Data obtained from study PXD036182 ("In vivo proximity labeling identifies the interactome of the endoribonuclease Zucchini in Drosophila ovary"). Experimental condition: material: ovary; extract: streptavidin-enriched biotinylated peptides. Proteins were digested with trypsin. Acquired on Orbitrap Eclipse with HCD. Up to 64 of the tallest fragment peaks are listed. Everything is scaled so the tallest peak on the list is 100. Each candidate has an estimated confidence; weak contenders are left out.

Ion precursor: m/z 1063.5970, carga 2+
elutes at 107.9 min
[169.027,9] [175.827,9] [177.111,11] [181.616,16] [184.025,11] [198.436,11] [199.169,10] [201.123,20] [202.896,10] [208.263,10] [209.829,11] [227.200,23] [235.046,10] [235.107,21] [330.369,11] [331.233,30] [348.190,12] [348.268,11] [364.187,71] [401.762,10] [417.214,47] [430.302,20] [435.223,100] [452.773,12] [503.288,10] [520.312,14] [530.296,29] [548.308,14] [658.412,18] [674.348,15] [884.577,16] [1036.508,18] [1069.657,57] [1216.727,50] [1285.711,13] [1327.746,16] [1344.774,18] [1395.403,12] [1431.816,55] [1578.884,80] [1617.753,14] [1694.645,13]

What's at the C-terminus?
K = lysine.

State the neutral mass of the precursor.
The expression (m/z − 1.00728) × 2 evaluates to 2125.179 Da.

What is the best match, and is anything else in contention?
SLYAIFSQFGQILDIVALK, 99%

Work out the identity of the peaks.
201.12 = b2, 235.11 = int YA, 331.23 = y3, 348.19 = int LYA, 364.19 = b3, 417.21 = b4-H2O, 430.30 = y4, 435.22 = b4, 520.31 = a5, 530.30 = b5-H2O, 548.31 = b5, 658.41 = y6, 884.58 = y8, 1069.66 = y10, 1216.73 = y11, 1327.75 = y12-NH3, 1344.77 = y12, 1431.82 = y13, 1578.88 = y14

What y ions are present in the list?
y3, y4, y6, y8, y10, y11, y12, y13 and y14.

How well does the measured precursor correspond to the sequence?
The mass error is -1.4 ppm, as the calculated m/z is 1063.5984.